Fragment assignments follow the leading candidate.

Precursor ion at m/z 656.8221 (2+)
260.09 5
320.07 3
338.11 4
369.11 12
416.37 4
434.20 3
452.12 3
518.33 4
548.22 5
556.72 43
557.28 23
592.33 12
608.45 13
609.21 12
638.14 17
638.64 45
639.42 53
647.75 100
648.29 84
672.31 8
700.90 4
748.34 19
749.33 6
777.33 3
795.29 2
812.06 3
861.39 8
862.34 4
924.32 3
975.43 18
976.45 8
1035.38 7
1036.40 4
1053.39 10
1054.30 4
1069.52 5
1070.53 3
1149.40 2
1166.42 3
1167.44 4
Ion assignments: y2 = 260.09, y4 = 518.33, y6 = 748.34, y7 = 861.39, y8 = 975.43, y9++ = 556.72, y10++ = 592.33, b3 = 338.11, b4 = 452.12, b7 = 795.29, b8 = 924.32, b9 = 1053.39, b3-H2O = 320.07, b4-H2O = 434.20, b5-NH3 = 548.22, b7-H2O = 777.33, b9-H2O = 1035.38, b10-NH3 = 1149.40, precursor-H2O++ = 647.75, y6 M+1 = 749.33, y7 M+1 = 862.34, y8 M+1 = 976.45, b9 M+1 = 1054.30
Putative IDs:
1) EAHNLTEEEIK (secure)
Mods: none
Elemental formula: C55H89N15O22
Precursor error: -0.8 ppm
Explained intensity: 48%
Backbone bonds with an ion: 8 of 10

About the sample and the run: The sample originates from Saccharomyces cerevisiae. The sample: material: Rad3-protein A immunoprecipitate (TFIIH) from whole-cell extract; medium: CSM minus leucine; extract: IgG pull-down, TEV elution, trypsin digest. Enzymatic digestion was performed using trypsin. Tandem mass spectra were obtained on Orbitrap Eclipse. Fragment tolerance: 0.5 m/z.